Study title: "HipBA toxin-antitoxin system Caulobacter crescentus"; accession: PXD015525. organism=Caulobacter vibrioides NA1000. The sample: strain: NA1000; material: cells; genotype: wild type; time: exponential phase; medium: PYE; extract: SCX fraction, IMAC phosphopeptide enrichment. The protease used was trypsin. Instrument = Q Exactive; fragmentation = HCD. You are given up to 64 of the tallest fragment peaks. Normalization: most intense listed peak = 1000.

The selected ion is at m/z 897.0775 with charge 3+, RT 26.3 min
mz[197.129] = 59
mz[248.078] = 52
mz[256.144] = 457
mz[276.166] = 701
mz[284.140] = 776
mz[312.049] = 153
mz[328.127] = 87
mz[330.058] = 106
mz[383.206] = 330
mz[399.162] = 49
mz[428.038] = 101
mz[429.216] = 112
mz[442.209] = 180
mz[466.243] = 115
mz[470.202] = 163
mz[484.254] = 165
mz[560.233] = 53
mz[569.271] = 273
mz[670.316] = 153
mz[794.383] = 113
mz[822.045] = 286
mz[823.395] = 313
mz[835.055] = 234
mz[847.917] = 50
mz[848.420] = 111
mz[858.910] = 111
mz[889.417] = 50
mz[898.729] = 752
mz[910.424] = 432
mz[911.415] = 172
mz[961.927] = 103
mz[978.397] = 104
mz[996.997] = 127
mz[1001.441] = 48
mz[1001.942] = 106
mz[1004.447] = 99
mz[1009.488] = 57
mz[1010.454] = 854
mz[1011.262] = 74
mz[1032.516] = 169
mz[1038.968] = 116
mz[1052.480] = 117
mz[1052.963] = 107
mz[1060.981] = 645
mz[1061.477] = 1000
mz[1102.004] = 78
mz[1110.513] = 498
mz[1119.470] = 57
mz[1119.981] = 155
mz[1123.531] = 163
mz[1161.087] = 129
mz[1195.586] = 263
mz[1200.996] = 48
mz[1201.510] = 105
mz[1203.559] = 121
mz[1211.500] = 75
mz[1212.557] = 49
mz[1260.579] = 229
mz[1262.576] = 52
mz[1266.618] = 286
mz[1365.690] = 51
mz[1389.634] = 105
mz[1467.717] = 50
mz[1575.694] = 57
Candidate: ADPWVTPFEADAEHNVSPTYADTR
Reliability: 99%
Runners-up: none in contention
Modified residues: none; Chemical formula: C119H169N31O41; Cleavages seen: 14 of 23; Protein match: Peptidase, M14 family (CCNA_00313, A0A0H3C5L8); Taxon: Caulobacter vibrioides
Peaks accounted for:
276.166 → y2
823.395 → y7
910.424 → y8
1009.488 → y9
1123.531 → y10
1260.579 → y11
1389.634 → y12
1575.694 → y14
961.927 → y17²⁺
1010.454 → y18²⁺
1060.981 → y19²⁺
1110.513 → y20²⁺
1203.559 → y21²⁺
835.055 → y22³⁺
470.202 → b4
569.271 → b5
670.316 → b6
1001.441 → y18-H2O²⁺
1001.942 → y18-NH3²⁺
1102.004 → y20-NH3²⁺
442.209 → a4
256.144 → int. PW-CO
284.140 → int. PW
383.206 → int. PWV
484.254 → int. PWVT
560.233 → int. PFEAD
1061.477 → y19²⁺ 13C